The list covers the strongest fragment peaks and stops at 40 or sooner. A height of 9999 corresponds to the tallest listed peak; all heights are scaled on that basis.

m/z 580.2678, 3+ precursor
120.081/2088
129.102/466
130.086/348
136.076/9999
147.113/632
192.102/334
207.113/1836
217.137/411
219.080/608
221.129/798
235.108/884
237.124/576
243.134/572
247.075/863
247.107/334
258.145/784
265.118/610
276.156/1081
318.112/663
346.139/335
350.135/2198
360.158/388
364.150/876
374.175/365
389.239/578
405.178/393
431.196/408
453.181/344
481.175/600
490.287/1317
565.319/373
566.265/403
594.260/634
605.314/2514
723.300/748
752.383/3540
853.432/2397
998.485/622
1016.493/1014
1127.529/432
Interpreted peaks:
120.081  immonium F
129.102  y1-H2O
130.086  y1-NH3
136.076  immonium Y
147.113  y1
207.113  a2
219.080  int. DM-CO
235.108  b2
237.124  int. YT-CO
243.134  int. LE
247.075  int. DM
247.107  int. YT-H2O
258.145  y2-H2O
265.118  int. YT
276.156  y2
318.112  int. ADM
346.139  int. TFD-H2O
350.135  b3
360.158  int. DML
364.150  int. TFD
374.175  int. MLE
389.239  y3
431.196  int. ADML
453.181  a4
481.175  b4
490.287  y4
566.265  a5
594.260  b5
605.314  y5
723.300  b6
752.383  y6
853.432  y7
998.485  y8-H2O
1016.493  y8
1127.529  y9-H2O
Putative peptide: YADMLEYTFDTIEK, probability 0.99
PTMs: none
Share of listed intensity explained: 95%
Backbone bonds with an ion: 12 of 13
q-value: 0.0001
Species: Synechocystis sp.

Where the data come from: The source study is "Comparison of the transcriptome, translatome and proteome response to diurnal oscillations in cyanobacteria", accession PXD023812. The sample is from Synechocystis sp. PCC 6803 substr. GT-I. Recorded for this sample: strain: PCC 6803 substrain GT-I; material: cells; medium: BG-11; setting: turbidostat photobioreactor, artificial day-night light regime, 7% CO2. Digestion protease: trypsin. Spectra were recorded on Q Exactive HF using HCD fragmentation.